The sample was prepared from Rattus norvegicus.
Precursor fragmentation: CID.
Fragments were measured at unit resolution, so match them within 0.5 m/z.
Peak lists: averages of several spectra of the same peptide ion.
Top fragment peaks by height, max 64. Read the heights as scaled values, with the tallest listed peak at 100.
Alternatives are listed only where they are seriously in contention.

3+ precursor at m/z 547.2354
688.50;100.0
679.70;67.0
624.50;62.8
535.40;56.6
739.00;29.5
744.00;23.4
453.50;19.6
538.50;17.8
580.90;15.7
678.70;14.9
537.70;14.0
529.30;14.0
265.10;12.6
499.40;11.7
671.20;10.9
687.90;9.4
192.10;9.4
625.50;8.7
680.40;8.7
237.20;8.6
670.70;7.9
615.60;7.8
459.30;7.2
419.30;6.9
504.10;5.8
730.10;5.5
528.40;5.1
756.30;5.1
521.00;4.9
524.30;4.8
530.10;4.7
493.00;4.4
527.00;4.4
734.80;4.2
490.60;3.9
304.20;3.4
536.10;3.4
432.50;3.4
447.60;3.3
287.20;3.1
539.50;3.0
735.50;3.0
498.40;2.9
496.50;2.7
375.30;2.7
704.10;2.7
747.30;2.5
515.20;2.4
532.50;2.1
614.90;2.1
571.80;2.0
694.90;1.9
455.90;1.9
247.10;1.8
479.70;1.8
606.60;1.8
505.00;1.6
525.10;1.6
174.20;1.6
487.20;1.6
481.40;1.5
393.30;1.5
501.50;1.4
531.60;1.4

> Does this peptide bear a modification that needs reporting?
Nope.

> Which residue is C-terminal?
K = lysine.

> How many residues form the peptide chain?
It has 14 residues.

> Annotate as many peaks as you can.
y12 2+	688.50
y11 2+	624.50
y13 2+	739.00
y10 2+	580.90
b2	265.10
y4 or y9 2+	499.40
a2	237.20
b13 2+	747.30

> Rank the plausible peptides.
YTQSYSNCHGQHSK (prob. 99%)

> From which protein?
Alpha-1-macroglobulin (A1m, Q63041), residues 270 to 283.